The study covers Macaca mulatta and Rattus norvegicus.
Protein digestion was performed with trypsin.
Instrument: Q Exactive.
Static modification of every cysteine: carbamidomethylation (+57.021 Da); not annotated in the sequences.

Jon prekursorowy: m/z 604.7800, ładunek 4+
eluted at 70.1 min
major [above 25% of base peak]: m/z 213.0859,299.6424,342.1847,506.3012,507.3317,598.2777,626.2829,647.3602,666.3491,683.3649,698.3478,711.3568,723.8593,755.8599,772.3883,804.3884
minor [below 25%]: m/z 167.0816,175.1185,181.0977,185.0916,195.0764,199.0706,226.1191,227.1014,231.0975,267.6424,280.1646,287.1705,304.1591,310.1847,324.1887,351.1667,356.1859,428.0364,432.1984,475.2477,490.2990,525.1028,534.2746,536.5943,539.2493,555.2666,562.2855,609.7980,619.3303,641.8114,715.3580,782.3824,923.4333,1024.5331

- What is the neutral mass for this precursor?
  Neutral mass: 2415.091 Da; formula: (m/z − 1.00728) × 4.

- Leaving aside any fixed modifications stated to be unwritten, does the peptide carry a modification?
  Yes, namely oxidation on M1, phosphorylation on S5 and oxidation on M20.

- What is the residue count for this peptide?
  A total of 21 residues.

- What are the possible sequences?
  M[Oxidation]QRPS[Phospho]LPDLSRPNTTSSTGM[Oxidation]K
Probability correct: 0.99
Other contenders: n/a

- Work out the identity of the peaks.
  287.1705 -> y3-CH4SO, 299.6424 -> b5-H3PO4^2+, 351.1667 -> y3, 356.1859 -> b6-H3PO4^2+, 432.1984 -> b3, 475.2477 -> y5-CH4SO, 536.5943 -> y15^3+, 539.2493 -> y5, 562.2855 -> b10-H3PO4^2+, 598.2777 -> b5-H3PO4, 626.2829 -> y6, 641.8114 -> y12^2+, 666.3491 -> y13-CH4SO^2+, 698.3478 -> y13^2+, 711.3568 -> b6-H3PO4, 723.8593 -> y14-CH4SO^2+, 755.8599 -> y14^2+, 772.3883 -> y15-CH4SO^2+, 804.3884 -> y15^2+, 923.4333 -> b8-H3PO4